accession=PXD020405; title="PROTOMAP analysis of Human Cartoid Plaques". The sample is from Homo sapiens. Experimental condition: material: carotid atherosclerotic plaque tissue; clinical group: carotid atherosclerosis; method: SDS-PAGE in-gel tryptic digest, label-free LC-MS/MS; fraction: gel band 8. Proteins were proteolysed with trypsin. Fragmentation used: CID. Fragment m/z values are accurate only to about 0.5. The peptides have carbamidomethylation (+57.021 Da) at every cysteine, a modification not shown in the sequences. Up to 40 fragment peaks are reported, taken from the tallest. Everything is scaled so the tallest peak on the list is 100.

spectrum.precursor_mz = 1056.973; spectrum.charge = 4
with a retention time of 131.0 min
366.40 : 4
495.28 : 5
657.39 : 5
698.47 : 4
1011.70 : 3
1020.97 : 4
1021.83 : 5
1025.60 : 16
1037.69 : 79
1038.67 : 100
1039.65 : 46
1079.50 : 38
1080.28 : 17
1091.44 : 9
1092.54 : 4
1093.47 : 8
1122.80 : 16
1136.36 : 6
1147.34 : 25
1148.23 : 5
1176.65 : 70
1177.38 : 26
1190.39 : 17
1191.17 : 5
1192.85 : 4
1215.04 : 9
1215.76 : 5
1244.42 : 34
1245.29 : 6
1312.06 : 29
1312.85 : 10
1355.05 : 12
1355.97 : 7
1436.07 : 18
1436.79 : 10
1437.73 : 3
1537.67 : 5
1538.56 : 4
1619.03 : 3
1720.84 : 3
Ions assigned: no ion series assigned
Sequence: unidentified